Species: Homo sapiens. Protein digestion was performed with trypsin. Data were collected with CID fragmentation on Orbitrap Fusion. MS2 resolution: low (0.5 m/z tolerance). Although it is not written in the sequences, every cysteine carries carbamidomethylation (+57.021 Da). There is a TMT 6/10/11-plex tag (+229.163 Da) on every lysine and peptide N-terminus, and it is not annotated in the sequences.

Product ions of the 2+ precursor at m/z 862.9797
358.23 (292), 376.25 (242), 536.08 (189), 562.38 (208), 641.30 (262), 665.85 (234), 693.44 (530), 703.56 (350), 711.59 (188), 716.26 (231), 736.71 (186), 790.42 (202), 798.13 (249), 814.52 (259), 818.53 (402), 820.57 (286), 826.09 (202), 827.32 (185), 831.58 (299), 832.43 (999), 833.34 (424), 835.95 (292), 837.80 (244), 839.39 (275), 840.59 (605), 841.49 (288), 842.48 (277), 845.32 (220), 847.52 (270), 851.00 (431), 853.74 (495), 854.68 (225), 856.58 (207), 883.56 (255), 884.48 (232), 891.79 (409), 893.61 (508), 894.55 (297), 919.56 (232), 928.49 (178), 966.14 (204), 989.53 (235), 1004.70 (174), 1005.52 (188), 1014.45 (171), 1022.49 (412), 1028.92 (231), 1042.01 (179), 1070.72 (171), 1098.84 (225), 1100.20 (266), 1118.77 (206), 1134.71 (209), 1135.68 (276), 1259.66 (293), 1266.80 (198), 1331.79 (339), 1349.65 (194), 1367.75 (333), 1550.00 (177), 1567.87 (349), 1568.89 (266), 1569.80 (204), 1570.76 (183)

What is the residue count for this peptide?
11 amino acid residues.

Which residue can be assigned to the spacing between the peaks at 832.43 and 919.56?
The separation is 87.13, consistent with serine (S) at residue mass 87.03.

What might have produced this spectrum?
QTMLESLSTEK
Posterior probability: 99%

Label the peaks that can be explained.
mz,ion
832.43,b5
693.44,y4
893.61,y6
853.74,parent-H2O^2+
833.34,b5 iso1
1022.49,y7
703.56,b4
1331.79,b10-H2O
1367.75,y10
894.55,y6 iso1
358.23,b1
1135.68,y8
814.52,b5-H2O
376.25,y1
919.56,b6
562.38,a3
1266.80,y9
1349.65,b10
1005.52,y7-NH3

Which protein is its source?
Golgin subfamily A member 5 (GOLGA5, Q8TBA6), residues 602 to 612.

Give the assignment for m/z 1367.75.
Ion y10 is the peak at m/z 1367.75: the last 10 residues (TMLESLSTEK), charge 1+.

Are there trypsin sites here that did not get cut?
No missed cleavages.

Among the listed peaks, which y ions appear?
y1, y4, y6, y7, y8, y9 and y10.